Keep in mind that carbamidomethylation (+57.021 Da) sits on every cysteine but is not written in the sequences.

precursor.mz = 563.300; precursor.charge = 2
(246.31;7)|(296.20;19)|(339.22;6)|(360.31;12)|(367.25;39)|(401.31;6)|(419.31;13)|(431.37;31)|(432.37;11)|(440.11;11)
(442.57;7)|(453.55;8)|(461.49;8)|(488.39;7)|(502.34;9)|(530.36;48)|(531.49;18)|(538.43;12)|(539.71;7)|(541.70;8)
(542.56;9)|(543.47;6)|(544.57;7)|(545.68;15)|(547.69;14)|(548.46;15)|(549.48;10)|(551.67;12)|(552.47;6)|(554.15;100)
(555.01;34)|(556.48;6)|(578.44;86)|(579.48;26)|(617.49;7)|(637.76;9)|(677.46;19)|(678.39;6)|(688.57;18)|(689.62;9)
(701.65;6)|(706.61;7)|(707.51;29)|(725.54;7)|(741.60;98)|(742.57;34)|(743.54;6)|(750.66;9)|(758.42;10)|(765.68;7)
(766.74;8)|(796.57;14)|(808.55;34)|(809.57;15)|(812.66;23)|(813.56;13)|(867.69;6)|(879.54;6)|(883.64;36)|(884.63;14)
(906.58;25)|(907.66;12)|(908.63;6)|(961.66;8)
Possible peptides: {"ELAAYFANVK": "almost certain, 99%"}
Formula: C53H80N12O15; Calculated mass: 1124.5866 Da; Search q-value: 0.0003; Measured neutral mass: 1124.585 Da
Assignments: 246.31 -> y2, 360.31 -> y3, 367.25 -> b4-H2O, 431.37 -> y4, 432.37 -> y4 isotope, 442.57 -> y8 2+, 530.36 -> b5-H2O, 531.49 -> b5-H2O isotope, 548.46 -> b5, 554.15 -> prec-H2O 2+, 578.44 -> y5, 579.48 -> y5 isotope, 677.46 -> b6-H2O, 678.39 -> b6-H2O isotope, 741.60 -> y6, 742.57 -> y6 isotope, 812.66 -> y7, 813.56 -> y7 isotope, 883.64 -> y8, 884.63 -> y8 isotope, 961.66 -> b9-H2O

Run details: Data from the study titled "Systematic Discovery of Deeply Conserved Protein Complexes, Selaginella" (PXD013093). Origin (species): Selaginella moellendorffii. Conditions of this sample: run type: fraction series; material: green tissue; extract: native protein extract, size exclusion chromatography; fraction: SEC fraction 30. Proteolysis was carried out with trypsin. Spectra from Orbitrap Fusion Lumos. MS2 resolution: low (0.5 m/z tolerance).